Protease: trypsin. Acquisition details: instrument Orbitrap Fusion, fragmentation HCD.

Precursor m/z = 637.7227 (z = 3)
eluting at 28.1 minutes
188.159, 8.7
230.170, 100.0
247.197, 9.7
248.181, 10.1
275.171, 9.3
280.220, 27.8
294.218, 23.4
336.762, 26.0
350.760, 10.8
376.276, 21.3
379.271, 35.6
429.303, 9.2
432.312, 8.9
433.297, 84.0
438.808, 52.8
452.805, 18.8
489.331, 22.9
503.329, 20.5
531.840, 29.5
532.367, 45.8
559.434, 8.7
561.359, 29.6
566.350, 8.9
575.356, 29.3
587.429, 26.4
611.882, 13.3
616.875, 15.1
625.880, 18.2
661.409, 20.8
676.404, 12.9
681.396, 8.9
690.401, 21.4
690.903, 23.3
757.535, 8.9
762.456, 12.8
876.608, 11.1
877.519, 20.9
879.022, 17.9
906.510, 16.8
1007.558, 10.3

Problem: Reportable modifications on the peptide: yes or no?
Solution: Yes; a TMT 6/10/11-plex tag on the N-terminus, a TMT 6/10/11-plex tag on K1 and a TMT 6/10/11-plex tag on K12.

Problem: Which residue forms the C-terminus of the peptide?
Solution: Lysine (K)

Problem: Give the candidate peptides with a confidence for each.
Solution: [TMT6plex]-K[TMT6plex]IGFTGSTEVGK[TMT6plex]
P(correct): 0.99

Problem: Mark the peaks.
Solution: 230.17 whole tag, 433.30 y(2), 532.37 y(3), 379.27 b(3)^2, 531.84 b(6)^2, 575.36 b(7)^2, 587.43 b(1), 294.22 b(1)^2, 690.90 b(9)^2 isotope, 690.40 b(9)^2, 376.28 y(1), 661.41 y(4), 503.33 b(5)^2, 452.81 b(4)^2, 625.88 b(8)^2, 906.51 y(7), 616.88 b(8)-18^2, 762.46 y(5), 350.76 b(2)^2, 1007.56 y(8), 566.35 b(7)-18^2, 757.54 b(3), 681.40 b(9)-18^2, 559.43 a(1)

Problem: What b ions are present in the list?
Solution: b1, b2, b3, b4, b5, b6, b7, b8 and b9.